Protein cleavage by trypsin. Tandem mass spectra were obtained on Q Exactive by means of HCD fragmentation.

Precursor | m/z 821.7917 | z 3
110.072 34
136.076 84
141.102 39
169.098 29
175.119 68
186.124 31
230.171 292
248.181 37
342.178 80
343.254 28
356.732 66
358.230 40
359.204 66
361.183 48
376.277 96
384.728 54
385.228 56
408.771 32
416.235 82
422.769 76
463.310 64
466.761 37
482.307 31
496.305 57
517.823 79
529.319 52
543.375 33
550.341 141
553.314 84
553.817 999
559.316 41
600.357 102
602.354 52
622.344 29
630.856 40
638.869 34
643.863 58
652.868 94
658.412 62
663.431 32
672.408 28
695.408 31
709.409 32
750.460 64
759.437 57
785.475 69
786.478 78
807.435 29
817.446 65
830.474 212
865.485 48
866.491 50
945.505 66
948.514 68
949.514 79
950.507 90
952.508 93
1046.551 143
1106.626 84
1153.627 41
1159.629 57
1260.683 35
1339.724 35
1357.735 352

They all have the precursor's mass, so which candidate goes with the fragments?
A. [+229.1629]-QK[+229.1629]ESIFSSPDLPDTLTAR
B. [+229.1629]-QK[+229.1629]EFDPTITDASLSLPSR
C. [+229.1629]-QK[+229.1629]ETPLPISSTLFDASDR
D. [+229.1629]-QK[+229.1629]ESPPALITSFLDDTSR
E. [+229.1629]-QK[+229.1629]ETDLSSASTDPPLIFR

Choice B, [+229.1629]-QK[+229.1629]EFDPTITDASLSLPSR. The number of matched b and y ions is 3 for A, 19 for B, 3 for C, 3 for D and 4 for E.

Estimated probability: 99%
What each peak is: 175.119 is y1, 230.171 is whole tag, 342.178 is y3-NH3, 358.230 is b1, 359.204 is y3, 422.769 is b3(2+), 496.305 is b4(2+), 553.817 is b5(2+), 559.316 is y5, 643.863 is b7-H2O(2+), 652.868 is b7(2+), 672.408 is y6, 709.409 is b8(2+), 759.437 is y7, 817.446 is b10(2+), 830.474 is y8, 945.505 is y9, 1046.551 is y10, 1106.626 is b5, 1159.629 is y11, 1260.683 is y12, 1339.724 is y13-H2O, 1357.735 is y13